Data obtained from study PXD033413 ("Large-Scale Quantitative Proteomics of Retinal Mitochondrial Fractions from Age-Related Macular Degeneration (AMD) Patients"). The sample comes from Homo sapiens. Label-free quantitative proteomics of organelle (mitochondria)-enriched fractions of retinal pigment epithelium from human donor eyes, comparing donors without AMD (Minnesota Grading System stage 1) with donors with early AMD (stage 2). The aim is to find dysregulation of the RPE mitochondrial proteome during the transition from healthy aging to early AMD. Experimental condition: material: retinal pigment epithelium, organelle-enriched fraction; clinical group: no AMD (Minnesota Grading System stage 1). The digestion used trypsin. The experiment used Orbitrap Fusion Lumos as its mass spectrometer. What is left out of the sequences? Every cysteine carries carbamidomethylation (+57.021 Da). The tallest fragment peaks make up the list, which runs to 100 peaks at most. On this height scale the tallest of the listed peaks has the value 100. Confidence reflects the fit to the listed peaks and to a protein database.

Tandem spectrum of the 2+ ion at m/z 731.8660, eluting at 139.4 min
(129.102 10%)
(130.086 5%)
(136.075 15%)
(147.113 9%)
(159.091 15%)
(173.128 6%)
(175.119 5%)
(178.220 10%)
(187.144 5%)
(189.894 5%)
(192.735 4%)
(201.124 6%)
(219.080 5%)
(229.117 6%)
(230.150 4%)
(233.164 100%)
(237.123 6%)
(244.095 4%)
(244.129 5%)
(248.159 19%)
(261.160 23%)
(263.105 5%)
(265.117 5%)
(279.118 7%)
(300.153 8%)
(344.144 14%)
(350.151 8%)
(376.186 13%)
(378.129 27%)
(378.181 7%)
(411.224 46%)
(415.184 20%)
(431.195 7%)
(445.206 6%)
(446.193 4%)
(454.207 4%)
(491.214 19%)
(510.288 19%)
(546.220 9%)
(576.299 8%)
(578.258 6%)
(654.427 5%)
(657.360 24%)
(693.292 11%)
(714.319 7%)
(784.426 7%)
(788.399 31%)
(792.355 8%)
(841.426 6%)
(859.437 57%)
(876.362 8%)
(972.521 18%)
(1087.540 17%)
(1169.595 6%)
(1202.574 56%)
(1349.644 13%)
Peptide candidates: {"LFDDLAMFVYTK": 0.99}
Elemental formula: C70H103N13O19S; From protein: Peroxisomal membrane protein 11C (PEX11G, Q96HA9); Protein's organism: Homo sapiens; Order taken from the database: none
Ions assigned:
| m/z | ion |
|---|---|
| 129.10 | y1-H2O |
| 130.09 | y1-NH3 |
| 136.08 | imm Y |
| 147.11 | y1 |
| 201.12 | int. DL-CO |
| 229.12 | int. DL |
| 230.15 | y2-H2O |
| 233.16 | a2 |
| 237.12 | int. YT-CO |
| 248.16 | y2 |
| 261.16 | b2 |
| 265.12 | int. YT |
| 279.12 | int. MF |
| 300.15 | int. DLA |
| 344.14 | int. DDL |
| 350.15 | int. AMF |
| 376.19 | b3 |
| 378.13 | int. FDD |
| 378.18 | int. MFV |
| 411.22 | y3 |
| 415.18 | int. DDLA |
| 431.20 | int. DLAM |
| 491.21 | b4 |
| 510.29 | y4 |
| 657.36 | y5 |
| 788.40 | y6 |
| 841.43 | y7-H2O |
| 859.44 | y7 |
| 972.52 | y8 |
| 1087.54 | y9 |
| 1202.57 | y10 |
| 1349.64 | y11 |